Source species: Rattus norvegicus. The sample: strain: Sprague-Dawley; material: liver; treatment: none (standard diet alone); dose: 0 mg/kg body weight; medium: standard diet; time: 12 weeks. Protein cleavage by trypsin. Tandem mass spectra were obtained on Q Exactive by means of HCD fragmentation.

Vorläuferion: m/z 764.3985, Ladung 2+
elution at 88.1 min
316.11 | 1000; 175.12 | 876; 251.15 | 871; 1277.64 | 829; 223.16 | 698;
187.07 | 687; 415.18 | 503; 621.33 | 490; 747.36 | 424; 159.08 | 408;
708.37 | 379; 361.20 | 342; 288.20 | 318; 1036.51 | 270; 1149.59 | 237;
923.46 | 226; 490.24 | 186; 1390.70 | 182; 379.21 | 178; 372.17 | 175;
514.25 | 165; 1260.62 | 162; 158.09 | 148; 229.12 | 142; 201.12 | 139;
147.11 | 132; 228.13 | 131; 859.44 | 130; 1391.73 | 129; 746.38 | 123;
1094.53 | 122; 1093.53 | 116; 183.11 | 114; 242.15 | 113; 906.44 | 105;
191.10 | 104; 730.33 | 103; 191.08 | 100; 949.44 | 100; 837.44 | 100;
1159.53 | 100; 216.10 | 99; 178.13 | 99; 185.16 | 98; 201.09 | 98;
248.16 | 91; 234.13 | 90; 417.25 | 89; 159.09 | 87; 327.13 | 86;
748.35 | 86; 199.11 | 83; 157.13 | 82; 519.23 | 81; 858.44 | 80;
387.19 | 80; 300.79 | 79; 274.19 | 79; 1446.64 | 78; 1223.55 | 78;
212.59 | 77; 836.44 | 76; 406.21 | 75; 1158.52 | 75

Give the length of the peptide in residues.
12 residues.

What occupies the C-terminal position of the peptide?
That is arginine (R).

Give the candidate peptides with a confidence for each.
HLQINQTFEELR
Conf.: firm, 99%
Next best: none close

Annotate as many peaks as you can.
y1 175.12
y2 288.20
y3 417.25
y8 1036.51
y9 1149.59
y10 1277.64
b2 251.15
b3 379.21
y1-17 158.09
y10-17 1260.62
b3-18 361.20
b9-17 1094.53
a2 223.16
Probably co-isolated: DAEVVLC(+57.02)GGTESM(+15.99)SQSPYSVR, 3+, precursor 763.34. Ions: b2 187.07, y2 274.19, b3 316.11, b4 415.18, b5 514.25, y5 621.33, y6 708.37, y8 923.46